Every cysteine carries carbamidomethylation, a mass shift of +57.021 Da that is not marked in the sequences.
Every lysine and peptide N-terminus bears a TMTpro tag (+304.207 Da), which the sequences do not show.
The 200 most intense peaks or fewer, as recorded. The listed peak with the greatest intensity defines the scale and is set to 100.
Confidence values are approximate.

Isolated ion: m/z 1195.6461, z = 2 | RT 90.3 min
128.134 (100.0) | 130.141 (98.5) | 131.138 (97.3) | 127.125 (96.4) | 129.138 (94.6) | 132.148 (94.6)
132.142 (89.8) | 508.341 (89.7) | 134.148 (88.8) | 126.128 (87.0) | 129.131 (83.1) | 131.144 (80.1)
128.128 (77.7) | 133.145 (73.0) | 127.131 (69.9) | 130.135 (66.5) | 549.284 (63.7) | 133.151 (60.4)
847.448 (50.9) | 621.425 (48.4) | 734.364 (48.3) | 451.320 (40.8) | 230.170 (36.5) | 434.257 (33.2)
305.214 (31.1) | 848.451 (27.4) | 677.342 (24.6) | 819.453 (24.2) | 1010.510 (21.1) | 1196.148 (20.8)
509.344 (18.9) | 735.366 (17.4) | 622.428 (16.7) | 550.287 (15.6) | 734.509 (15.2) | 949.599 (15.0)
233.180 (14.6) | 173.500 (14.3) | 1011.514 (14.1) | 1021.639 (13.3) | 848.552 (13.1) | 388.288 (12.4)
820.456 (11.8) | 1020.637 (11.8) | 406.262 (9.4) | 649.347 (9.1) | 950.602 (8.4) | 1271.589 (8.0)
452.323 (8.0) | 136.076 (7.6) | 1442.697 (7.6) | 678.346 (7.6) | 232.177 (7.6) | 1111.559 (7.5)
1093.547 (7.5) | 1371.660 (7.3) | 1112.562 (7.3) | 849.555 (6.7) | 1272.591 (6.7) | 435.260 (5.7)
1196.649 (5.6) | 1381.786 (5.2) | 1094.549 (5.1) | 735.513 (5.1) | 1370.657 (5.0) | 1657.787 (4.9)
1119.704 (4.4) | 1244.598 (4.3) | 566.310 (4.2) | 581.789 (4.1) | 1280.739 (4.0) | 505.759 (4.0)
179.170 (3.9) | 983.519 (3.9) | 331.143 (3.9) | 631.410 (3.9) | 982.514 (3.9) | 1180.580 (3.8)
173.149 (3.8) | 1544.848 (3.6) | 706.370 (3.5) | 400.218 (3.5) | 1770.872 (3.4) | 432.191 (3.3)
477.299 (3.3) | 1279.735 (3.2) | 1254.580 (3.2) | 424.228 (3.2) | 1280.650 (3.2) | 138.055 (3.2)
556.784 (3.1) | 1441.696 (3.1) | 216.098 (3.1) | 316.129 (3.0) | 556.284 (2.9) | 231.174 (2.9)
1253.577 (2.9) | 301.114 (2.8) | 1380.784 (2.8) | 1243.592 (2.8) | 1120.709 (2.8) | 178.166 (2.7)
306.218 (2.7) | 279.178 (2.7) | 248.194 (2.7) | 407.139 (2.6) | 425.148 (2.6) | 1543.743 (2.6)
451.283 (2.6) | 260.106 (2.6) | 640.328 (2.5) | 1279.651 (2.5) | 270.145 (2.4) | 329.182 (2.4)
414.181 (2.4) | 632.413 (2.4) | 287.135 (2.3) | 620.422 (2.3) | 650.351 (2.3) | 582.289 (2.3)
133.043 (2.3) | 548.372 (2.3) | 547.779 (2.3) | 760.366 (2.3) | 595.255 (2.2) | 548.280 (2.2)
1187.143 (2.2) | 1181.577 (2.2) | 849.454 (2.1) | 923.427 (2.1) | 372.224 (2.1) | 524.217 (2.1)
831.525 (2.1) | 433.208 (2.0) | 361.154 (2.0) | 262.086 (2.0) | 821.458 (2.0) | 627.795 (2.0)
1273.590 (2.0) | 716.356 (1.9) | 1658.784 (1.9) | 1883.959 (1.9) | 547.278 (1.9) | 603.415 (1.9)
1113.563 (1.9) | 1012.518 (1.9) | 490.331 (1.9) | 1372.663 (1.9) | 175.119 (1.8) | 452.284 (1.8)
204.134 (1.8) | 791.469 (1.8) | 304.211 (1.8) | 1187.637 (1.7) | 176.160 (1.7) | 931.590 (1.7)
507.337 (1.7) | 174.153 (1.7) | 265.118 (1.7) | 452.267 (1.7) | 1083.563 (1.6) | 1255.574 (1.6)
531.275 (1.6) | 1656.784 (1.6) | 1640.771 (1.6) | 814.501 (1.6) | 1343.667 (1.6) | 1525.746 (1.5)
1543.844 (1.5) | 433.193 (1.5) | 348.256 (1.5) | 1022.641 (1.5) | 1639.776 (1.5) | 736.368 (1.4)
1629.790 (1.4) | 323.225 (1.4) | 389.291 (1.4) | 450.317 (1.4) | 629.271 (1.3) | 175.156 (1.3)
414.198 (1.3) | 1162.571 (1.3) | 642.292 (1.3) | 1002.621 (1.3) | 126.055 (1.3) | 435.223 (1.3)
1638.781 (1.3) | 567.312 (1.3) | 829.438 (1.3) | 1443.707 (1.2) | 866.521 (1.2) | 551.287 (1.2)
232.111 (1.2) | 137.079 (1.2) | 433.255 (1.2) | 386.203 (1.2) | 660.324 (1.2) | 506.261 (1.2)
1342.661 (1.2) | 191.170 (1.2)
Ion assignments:
126.128	reporter ion
127.125	reporter ion
127.131	reporter ion
128.128	reporter ion
128.134	reporter ion
129.131	reporter ion
129.138	reporter ion
130.135	reporter ion
130.141	reporter ion
131.138	reporter ion
131.144	reporter ion
132.142	reporter ion
132.148	reporter ion
133.043	Imm-C(cam)
133.145	reporter ion
133.151	reporter ion
134.148	reporter ion
136.076	Imm-Y
137.079	Imm-Y+i
216.098	internal TN
232.111	internal CV-CO
260.106	internal CV
262.086	internal TC
265.118	internal YT
287.135	internal ATN
301.114	internal DQG
305.214	tag ion
306.218	tag ion+i
329.182	internal TNI
331.143	internal CVA
361.154	internal TCV
386.203	internal VATN
400.218	internal ATNI
406.262	a1
407.139	internal YTC-H2O
414.198	internal DQGI
425.148	internal YTC
432.191	internal TCVA
433.193	internal TCVA+i
434.257	b1
435.223	internal GIYT
435.260	b1+i
451.320	y1
452.323	y1+i
490.331	y2-H2O
508.341	y2
509.344	y2+i
524.217	internal YTCV
531.275	b2-H2O
549.284	b2
550.287	b2+i
551.287	b2+2i
603.415	y3-H2O
621.425	y3
622.428	y3+i
649.347	a3
650.351	a3+i
677.342	b3
678.346	b3+i
706.370	a4
716.356	b4-H2O
734.364	b4
734.509	y4
735.366	b4+i
735.513	y4+i
736.368	b4+2i
819.453	a5
820.456	a5+i
821.458	a5+2i
829.438	b5-H2O
831.525	y5-NH3
847.448	b5
848.451	b5+i
848.552	y5
849.454	b5+2i
849.555	y5+i
931.590	y6-H2O
949.599	y6
950.602	y6+i
982.514	a6
983.519	a6+i
1002.621	y7-H2O
1010.510	b6
1011.514	b6+i
1012.518	b6+2i
1020.637	y7
1021.639	y7+i
1022.641	y7+2i
1083.563	a7
1093.547	b7-H2O
1094.549	b7-H2O+i
1111.559	b7
1112.562	b7+i
1113.563	b7+2i
1119.704	y8
1120.709	y8+i
1187.143	precursor-NH3^2
1187.637	precursor-NH3^2+i
1243.592	a8
1253.577	b8-H2O
1254.580	b8-H2O+i
1255.574	b8-H2O+2i
1271.589	b8
1272.591	b8+i
1273.590	b8+2i
1279.735	y9
1280.739	y9+i
1342.661	a9
1343.667	a9+i
1370.657	b9
1371.660	b9+i
1372.663	b9+2i
1380.784	y10
1441.696	b10
1543.844	y11
1638.781	b12-H2O
1639.776	b12-H2O+i
1640.771	b12-H2O+2i
1656.784	b12
Best candidate: EDQGIYTCVATNILGK
Probability correct: 99%
Modifications: only the fixed ones
Elemental formula: C92[13C]14H174N22[15N]4O33S
Calculated monoisotopic mass: 2389.2808 Da
Precursor error: -1.3 ppm
Matched intensity: 89%
Bond coverage: 15 of 15
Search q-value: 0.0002
From protein: Neurofascin (Nfasc, P97685)
Organism: Rattus norvegicus

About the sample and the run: Derived from Rattus norvegicus. Sample details: material: whole brain. The digest was prepared with trypsin. Which instrument and fragmentation? Orbitrap Fusion and HCD.